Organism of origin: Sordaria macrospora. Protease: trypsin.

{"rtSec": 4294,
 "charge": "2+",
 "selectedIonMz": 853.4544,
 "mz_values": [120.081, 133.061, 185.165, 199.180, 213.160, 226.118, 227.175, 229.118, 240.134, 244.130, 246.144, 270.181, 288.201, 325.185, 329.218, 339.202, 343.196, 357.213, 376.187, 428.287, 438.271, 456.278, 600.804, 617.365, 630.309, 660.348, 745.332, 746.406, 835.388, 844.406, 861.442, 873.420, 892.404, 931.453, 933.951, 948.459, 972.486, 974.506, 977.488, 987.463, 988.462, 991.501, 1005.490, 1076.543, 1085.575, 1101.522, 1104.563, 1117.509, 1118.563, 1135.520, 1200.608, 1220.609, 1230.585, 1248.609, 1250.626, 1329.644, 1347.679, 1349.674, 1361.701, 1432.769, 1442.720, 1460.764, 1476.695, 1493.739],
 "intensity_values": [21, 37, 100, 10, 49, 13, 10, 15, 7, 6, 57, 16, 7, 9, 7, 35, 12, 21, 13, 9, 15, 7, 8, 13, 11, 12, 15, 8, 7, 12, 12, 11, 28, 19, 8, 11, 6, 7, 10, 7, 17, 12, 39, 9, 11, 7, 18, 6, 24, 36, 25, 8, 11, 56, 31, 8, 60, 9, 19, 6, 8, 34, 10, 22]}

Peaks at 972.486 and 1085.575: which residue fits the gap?
Observed 113.089, residue mass 113.084, matched to leucine or isoleucine (L/I).

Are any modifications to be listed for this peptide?
Nope.

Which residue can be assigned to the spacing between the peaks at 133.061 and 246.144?
A residue mass of 113.084, that of leucine or isoleucine (L/I), matches the observed gap of 113.083.

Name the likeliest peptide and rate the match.
VIGSVGSDEKLDFIIN [high, 99%]

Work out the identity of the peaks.
133.06 = y1, 246.14 = y2, 1250.63 = y11, 1349.67 = y12, 1493.74 = y14, 213.16 = b2, 270.18 = b3, 357.21 = b4, 456.28 = b5, 844.41 = b9, 972.49 = b10, 1085.58 = b11, 1200.61 = b12, 600.80 = b12 2+, 1347.68 = b13, 1460.76 = b14, 229.12 = y2-NH3, 974.51 = y8-NH3, 339.20 = b4-H2O, 438.27 = b5-H2O, 185.17 = a2, 329.22 = a4, 428.29 = a5, 1432.77 = a14, 199.18 = int(II-CO), 226.12 = int(GSV-H2O), 227.18 = int(II), 244.13 = int(GSV), 376.19 = int(LDF), 120.08 = immonium F

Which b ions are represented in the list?
b2, b3, b4, b5, b9, b10, b11, b12, b13 and b14.